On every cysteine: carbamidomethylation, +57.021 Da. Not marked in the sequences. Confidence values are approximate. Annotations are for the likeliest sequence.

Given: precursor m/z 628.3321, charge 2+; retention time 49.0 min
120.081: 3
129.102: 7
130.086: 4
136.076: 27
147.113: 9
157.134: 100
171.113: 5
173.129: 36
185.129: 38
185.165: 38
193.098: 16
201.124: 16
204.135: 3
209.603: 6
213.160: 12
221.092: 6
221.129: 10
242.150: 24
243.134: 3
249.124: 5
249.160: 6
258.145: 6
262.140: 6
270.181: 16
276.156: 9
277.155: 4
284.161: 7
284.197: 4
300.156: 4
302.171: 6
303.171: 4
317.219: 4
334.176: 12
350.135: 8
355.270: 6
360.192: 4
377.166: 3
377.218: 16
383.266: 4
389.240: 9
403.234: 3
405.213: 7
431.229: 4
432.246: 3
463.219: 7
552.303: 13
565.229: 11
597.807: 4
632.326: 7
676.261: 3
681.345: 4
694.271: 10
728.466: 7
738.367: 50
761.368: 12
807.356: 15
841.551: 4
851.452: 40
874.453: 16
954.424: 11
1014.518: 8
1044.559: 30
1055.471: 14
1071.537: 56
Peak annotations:
  147.113 y1
  276.156 y2
  389.240 y3
  552.303 y4
  681.345 y5
  738.367 y6
  851.452 y7
  1014.518 y8
  1071.537 y9
  185.129 b2
  242.150 b3
  405.213 b4
  129.102 y1-18
  130.086 y1-17
  258.145 y2-18
  157.134 a2
  377.218 a4
  171.113 int LG
  193.098 int GY-28
  221.092 int GY
  243.134 int LE
  249.160 int YL-28
  277.155 int YL
  300.156 int LGE
  334.176 int LGY
  350.135 int GEY
  463.219 int YLGE
  136.076 immonium Y
Possible sequences:
- ALGYLGEYLEK	99%
Molecular formula: C59H90N12O18 | Error: +0.0 ppm | Share of listed intensity explained: 59% | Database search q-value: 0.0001 | Protein: Histidinol dehydrogenase (hisD, P73058) | Protein positions: 282-292 | Organism: Synechocystis sp.
Probably mixed in: VIGLLEAEDIGK/2 at m/z 628.86, with y2 204.135, b2 213.160, b3 270.181, y3 317.219, b4 383.266, y4 432.246, y6 632.326, y7 761.368, y8 874.453, y10 1044.559

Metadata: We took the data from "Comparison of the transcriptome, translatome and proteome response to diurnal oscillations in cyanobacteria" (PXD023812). Source species: Synechocystis sp. PCC 6803 substr. GT-I. Sample conditions: strain: PCC 6803 substrain GT-I; material: cells; medium: BG-11; setting: turbidostat photobioreactor, artificial day-night light regime, 7% CO2. Protease: trypsin. MS/MS on Q Exactive HF, fragmentation by HCD.